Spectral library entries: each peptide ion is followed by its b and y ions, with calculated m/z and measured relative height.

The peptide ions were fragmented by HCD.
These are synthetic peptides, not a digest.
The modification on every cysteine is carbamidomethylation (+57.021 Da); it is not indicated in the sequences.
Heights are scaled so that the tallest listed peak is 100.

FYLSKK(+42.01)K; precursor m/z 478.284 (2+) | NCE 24
147.113 = 11 "y1"; 311.139 = 43 "b2";
317.218 = 10 "y2"; 323.218 = 14 "y5++";
404.750 = 24 "y6++"; 424.223 = 5 "b3";
445.313 = 5 "y3"; 532.345 = 36 "y4";
645.429 = 100 "y5"; 808.493 = 17 "y6"

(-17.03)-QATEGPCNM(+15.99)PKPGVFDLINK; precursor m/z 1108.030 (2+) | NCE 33
147.113 = 22 "y1"; 183.076 = 2 "b2";
261.156 = 100 "y2"; 284.124 = 15 "b3";
374.240 = 27 "y3"; 413.167 = 3 "b4";
487.324 = 27 "y4"; 567.241 = 5 "b6";
602.351 = 13 "y5"; 727.272 = 6 "b7";
749.419 = 11 "y6"; 873.439 = 5 "y15++";
901.950 = 7 "y16++"; 905.509 = 3 "y8";
988.350 = 19 "b9"; 1002.562 = 45 "y9";
1130.657 = 3 "y10"; 1227.710 = 23 "y11";
1367.572 = 2 "b13"; 1728.736 = 5 "b16";
1841.820 = 2 "b17"

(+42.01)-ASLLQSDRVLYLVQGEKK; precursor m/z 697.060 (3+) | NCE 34
147.113 = 17 "y1"; 201.087 = 35 "b2";
275.208 = 31 "y2"; 314.171 = 72 "b3";
344.703 = 5 "y6++"; 401.245 = 3 "y7++";
404.250 = 4 "y3"; 427.255 = 19 "b4";
457.241 = 10 "b8++"; 461.272 = 31 "y4";
482.777 = 5 "y8++"; 506.775 = 3 "b9++";
563.317 = 5 "b10++"; 589.330 = 24 "y5";
644.848 = 4 "b11++"; 666.904 = 11 "y11++";
688.399 = 37 "y6"; 724.417 = 4 "y12++";
767.933 = 54 "y13++"; 801.483 = 24 "y7";
814.954 = 5 "b14++"; 831.962 = 97 "y14++";
888.504 = 100 "y15++"; 913.474 = 16 "b8";
945.046 = 14 "y16++"; 964.546 = 31 "y8";
988.562 = 19 "y17++"; 1012.542 = 28 "b9";
1077.630 = 4 "y9"; 1125.626 = 25 "b10";
1176.699 = 3 "y10"; 1288.690 = 14 "b11";
1401.774 = 3 "b12"

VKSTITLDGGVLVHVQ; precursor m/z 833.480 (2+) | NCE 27
147.076 = 24 "y1"; 228.171 = 45 "b2";
246.145 = 20 "y2"; 315.203 = 15 "b3";
383.204 = 71 "y3"; 416.250 = 9 "b4";
458.261 = 22 "b9++"; 482.272 = 18 "y4";
529.334 = 43 "b5"; 595.356 = 24 "y5";
630.382 = 20 "b6"; 694.425 = 5 "y6";
710.912 = 79 "b14++"; 743.466 = 31 "b7";
751.446 = 17 "y7"; 760.446 = 83 "b15++";
783.946 = 29 "y15++"; 808.468 = 51 "y8";
858.493 = 30 "b8"; 923.495 = 80 "y9";
972.536 = 3 "b10"; 1036.579 = 44 "y10";
1071.604 = 14 "b11"; 1137.626 = 100 "y11";
1184.688 = 16 "b12"; 1250.710 = 18 "y12";
1283.757 = 30 "b13"; 1351.758 = 18 "y13";
1420.816 = 15 "b14"; 1438.790 = 55 "y14"

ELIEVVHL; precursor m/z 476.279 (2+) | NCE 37
132.102 = 7 "y1"; 243.134 = 32 "b2";
269.161 = 100 "y2"; 356.218 = 1 "b3";
368.229 = 18 "y3"; 467.298 = 9 "y4";
596.340 = 20 "y5"; 709.424 = 7 "y6"

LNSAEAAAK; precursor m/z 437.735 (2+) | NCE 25
147.113 = 12 "y1"; 218.150 = 3 "y2";
228.134 = 35 "b2"; 289.187 = 3 "y3";
315.166 = 8 "b3"; 360.224 = 8 "y4";
489.267 = 23 "y5"; 560.304 = 15 "y6";
647.336 = 100 "y7"; 761.379 = 42 "y8"

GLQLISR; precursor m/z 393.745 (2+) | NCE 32
171.113 = 30 "b2"; 175.119 = 28 "y1";
262.151 = 49 "y2"; 299.171 = 19 "b3";
375.235 = 68 "y3"; 412.255 = 1 "b4";
488.319 = 100 "y4"; 616.378 = 97 "y5"

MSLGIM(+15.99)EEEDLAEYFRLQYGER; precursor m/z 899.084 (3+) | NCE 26
175.119 = 3 "y1"; 219.080 = 9 "b2";
332.164 = 3 "b3"; 389.185 = 14 "b4";
502.269 = 8 "b5"; 616.315 = 5 "y9++";
680.836 = 6 "y10++"; 716.354 = 8 "y11++";
772.896 = 14 "y12++"; 830.410 = 8 "y13++";
894.931 = 24 "y14++"; 959.453 = 34 "y15++";
1023.974 = 54 "y16++"; 1097.491 = 100 "y17++";
1154.034 = 18 "y18++"; 1182.544 = 66 "y19++";
1239.086 = 15 "y20++"; 1282.602 = 11 "y21++"

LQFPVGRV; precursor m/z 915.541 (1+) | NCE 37
242.150 = 100 "b2"; 274.187 = 5 "y2";
331.209 = 9 "y3"; 389.218 = 29 "b3";
486.271 = 5 "b4"; 527.330 = 22 "y5";
585.340 = 4 "b5"; 674.398 = 10 "y6";
798.462 = 10 "b7"